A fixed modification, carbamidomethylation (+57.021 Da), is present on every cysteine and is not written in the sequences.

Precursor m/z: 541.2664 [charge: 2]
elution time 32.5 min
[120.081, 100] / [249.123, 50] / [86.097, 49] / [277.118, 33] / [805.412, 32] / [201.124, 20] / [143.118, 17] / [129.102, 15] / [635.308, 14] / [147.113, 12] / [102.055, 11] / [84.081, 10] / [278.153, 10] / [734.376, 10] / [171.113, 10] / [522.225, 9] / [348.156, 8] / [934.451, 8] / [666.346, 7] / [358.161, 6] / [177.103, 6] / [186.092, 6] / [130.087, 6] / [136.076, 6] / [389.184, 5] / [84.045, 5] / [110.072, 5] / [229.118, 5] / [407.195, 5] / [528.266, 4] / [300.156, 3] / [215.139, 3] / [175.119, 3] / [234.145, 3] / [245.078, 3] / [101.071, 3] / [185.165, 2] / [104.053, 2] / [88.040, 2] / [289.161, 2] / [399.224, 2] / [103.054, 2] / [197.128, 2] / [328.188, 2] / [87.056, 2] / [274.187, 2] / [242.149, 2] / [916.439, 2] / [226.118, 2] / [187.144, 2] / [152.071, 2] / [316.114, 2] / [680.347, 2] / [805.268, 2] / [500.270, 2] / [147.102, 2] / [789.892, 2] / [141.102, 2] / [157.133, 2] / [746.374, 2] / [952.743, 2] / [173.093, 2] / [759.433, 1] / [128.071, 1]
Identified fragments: Imm-E-H2O at 84.045 | Imm-K-NH3 at 84.081 | Imm-L/I at 86.097 | Imm-D at 88.040 | Imm-E at 102.055 | Imm-M at 104.053 | Imm-F at 120.081 | y1-H2O at 129.102 | y1-NH3 at 130.087 | internal AV-CO at 143.118 | y1 at 147.113 | internal AV at 171.113 | internal LD-CO at 201.124 | internal LD at 229.118 | internal DE at 245.078 | a2 at 249.123 | b2 at 277.118 | y2 at 278.153 | internal EAV at 300.156 | internal VLD at 328.188 | b3 at 348.156 | internal LDE at 358.161 | y3-H2O at 389.184 | internal AVLD at 399.224 | y3 at 407.195 | y4 at 522.225 | y5 at 635.308 | y6 at 734.376 | y7 at 805.412 | y8-H2O at 916.439 | y8 at 934.451
Peptide call: FEAVLDEMK - 0.99
Precursor mass error: +1.9 ppm; Bonds covered: 8 of 8; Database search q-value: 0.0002; Protein match: Pyruvate, phosphate dikinase (ppdK, B0MAG9); Position in protein: 153-161; Species: Anaerostipes caccae; Observed mass: 1080.518 Da; Residues the ladder does not order: none

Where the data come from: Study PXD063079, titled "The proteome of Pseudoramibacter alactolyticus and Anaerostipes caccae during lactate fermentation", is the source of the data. The study's record names Anaerostipes caccae and Pseudoramibacter alactolyticus. Conditions of this sample: material: cells; time: mid-exponential phase. Digest: trypsin. The measurements used Q Exactive as the mass spectrometer and HCD for fragmentation.